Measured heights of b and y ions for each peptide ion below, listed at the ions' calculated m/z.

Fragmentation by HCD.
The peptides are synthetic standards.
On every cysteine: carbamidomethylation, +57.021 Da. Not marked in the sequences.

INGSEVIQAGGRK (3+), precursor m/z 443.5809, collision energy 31
147.11 ... 32 <y_1>
228.13 ... 16 <b_2>
308.68 ... 7 <y_6²⁺>
414.76 ... 12 <y_8²⁺>
417.26 ... 30 <y_4>
479.28 ... 16 <y_9²⁺>
488.29 ... 68 <y_5>
522.79 ... 17 <y_10²⁺>
551.30 ... 64 <y_11²⁺>
591.81 ... 10 <b_12²⁺>
608.33 ... 70 <y_12²⁺>
616.35 ... 100 <y_6>
729.44 ... 79 <y_7>
828.51 ... 19 <y_8>
957.55 ... 12 <y_9>

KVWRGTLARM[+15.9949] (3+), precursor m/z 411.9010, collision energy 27
166.05 ... 2 <y_1>
228.17 ... 1 <b_2>
253.64 ... 1 <y_4²⁺>
285.68 ... 1 <b_4²⁺>
322.15 ... 1 <y_2>
393.19 ... 3 <y_3>
410.73 ... 2 <y_7²⁺>
414.25 ... 1 <b_3>
456.77 ... 2 <b_8²⁺>
503.77 ... 64 <y_8²⁺>
506.28 ... 2 <y_4>
553.30 ... 100 <y_9²⁺>
607.32 ... 1 <y_5>
664.34 ... 2 <y_6>

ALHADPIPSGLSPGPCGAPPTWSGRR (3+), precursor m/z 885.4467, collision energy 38
175.12 ... 25 <y_1>
185.13 ... 2 <b_2>
322.19 ... 72 <b_3>
331.22 ... 2 <y_2>
393.22 ... 13 <b_4>
430.23 ... 3 <y_7²⁺>
475.27 ... 3 <y_4>
478.76 ... 10 <y_8²⁺>
508.25 ... 25 <b_5>
605.30 ... 5 <b_6>
671.33 ... 5 <y_12²⁺>
699.84 ... 3 <y_13²⁺>
718.39 ... 7 <b_7>
748.36 ... 24 <y_14²⁺>
791.88 ... 9 <y_15²⁺>
859.45 ... 2 <y_7>
876.93 ... 5 <y_17²⁺>
920.45 ... 4 <y_18²⁺>
956.51 ... 12 <y_8>
968.98 ... 61 <y_19²⁺>
1025.52 ... 6 <y_20²⁺>
1074.04 ... 100 <y_21²⁺>
1131.56 ... 6 <y_22²⁺>
1167.08 ... 2 <y_23²⁺>
1495.72 ... 4 <y_14>

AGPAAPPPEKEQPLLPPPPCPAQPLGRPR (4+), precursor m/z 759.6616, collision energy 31
175.12 ... 1 <y_1>
226.12 ... 18 <b_3>
272.17 ... 2 <y_2>
297.16 ... 24 <b_4>
348.22 ... 2 <y_6²⁺>
368.19 ... 40 <b_5>
416.89 ... 1 <y_11³⁺>
449.24 ... 10 <y_12³⁺>
465.25 ... 4 <b_6>
481.59 ... 7 <y_13³⁺>
496.29 ... 4 <y_9²⁺>
513.95 ... 18 <y_14³⁺>
523.27 ... 1 <b_11²⁺>
587.30 ... 1 <b_12²⁺>
624.84 ... 6 <y_11²⁺>
635.82 ... 1 <b_13²⁺>
673.36 ... 27 <y_12²⁺>
692.37 ... 5 <b_14²⁺>
695.43 ... 4 <y_6>
721.89 ... 28 <y_13²⁺>
748.91 ... 1 <b_15²⁺>
770.41 ... 100 <y_14²⁺>
788.39 ... 1 <b_9>
825.45 ... 6 <y_22³⁺>
826.96 ... 9 <y_15²⁺>
857.80 ... 40 <y_23³⁺>
883.50 ... 2 <y_16²⁺>
890.15 ... 50 <y_24³⁺>
913.83 ... 2 <y_25³⁺>
932.02 ... 22 <y_17²⁺>
991.58 ... 2 <y_9>
996.05 ... 4 <y_18²⁺>
1045.53 ... 1 <b_11>
1060.58 ... 4 <y_19²⁺>
1124.62 ... 2 <y_20²⁺>
1151.61 ... 1 <y_10>
1173.59 ... 3 <b_12>
1189.14 ... 1 <y_21²⁺>
1237.67 ... 13 <y_22²⁺>
1248.66 ... 3 <y_11>
1286.20 ... 5 <y_23²⁺>
1345.72 ... 4 <y_12>
1383.73 ... 1 <b_14>
1442.77 ... 3 <y_13>
1496.81 ... 2 <b_15>
1539.82 ... 2 <y_14>

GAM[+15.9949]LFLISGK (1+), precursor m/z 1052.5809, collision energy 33
147.11 ... 3 <y_1>
204.13 ... 8 <y_2>
276.10 ... 65 <b_3>
291.17 ... 41 <y_3>
389.19 ... 53 <b_4>
404.25 ... 60 <y_4>
517.33 ... 60 <y_5>
536.25 ... 97 <b_5>
649.34 ... 100 <b_6>
664.40 ... 35 <y_6>
762.42 ... 18 <b_7>
777.49 ... 13 <y_7>
849.45 ... 6 <b_8>
924.52 ... 3 <y_8>

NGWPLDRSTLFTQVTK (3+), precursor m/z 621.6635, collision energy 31
147.11 ... 9 <y_1>
172.07 ... 5 <b_2>
248.16 ... 10 <y_2>
347.23 ... 2 <y_3>
358.15 ... 21 <b_3>
576.34 ... 4 <y_5>
590.84 ... 2 <y_10²⁺>
648.35 ... 3 <y_11²⁺>
704.89 ... 6 <y_12²⁺>
723.40 ... 5 <y_6>
753.42 ... 100 <y_13²⁺>
839.42 ... 1 <b_7>
846.46 ... 5 <y_14²⁺>
874.97 ... 3 <y_15²⁺>